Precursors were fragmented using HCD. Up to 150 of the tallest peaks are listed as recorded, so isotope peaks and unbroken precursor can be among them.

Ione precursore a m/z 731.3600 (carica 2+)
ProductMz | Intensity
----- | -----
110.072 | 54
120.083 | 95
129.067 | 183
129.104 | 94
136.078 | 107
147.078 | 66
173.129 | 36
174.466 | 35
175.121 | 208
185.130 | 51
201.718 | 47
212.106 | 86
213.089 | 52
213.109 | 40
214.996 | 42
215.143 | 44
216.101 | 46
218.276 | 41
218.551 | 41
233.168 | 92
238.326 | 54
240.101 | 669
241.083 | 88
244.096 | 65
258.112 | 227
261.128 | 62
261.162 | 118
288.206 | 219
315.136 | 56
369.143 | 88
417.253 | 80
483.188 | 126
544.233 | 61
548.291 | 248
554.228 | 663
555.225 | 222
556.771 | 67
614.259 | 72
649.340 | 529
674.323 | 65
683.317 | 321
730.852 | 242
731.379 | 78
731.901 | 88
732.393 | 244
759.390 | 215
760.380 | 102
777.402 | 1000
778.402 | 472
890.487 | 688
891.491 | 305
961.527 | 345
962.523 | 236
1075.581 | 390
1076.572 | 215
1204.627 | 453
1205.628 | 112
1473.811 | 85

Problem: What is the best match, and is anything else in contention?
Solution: EQENAIQTMELR, 99%

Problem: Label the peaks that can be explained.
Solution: 175.12 y1, 288.21 y2, 417.25 y3, 548.29 y4, 649.34 y5, 777.40 y6, 890.49 y7, 961.53 y8, 258.11 b2, 759.39 y6-H2O, 760.38 y6-NH3, 240.10 b2-H2O, 241.08 b2-NH3, 369.14 b3-H2O, 483.19 b4-H2O, 554.23 b5-H2O, 185.13 internal AI, 216.10 internal EN-CO, 244.10 internal EN, 315.14 internal ENA, 778.40 y6 isotope, 891.49 y7 isotope, 962.52 y8 isotope

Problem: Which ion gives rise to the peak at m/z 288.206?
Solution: m/z 288.206, ion y2, the last 2 residues (LR), charge 1+.

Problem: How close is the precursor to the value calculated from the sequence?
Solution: By calculation the m/z is 731.3537, which means an error of +8.5 ppm.

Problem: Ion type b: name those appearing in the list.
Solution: b2.

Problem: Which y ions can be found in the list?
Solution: y1, y2, y3, y4, y5, y6, y7 and y8.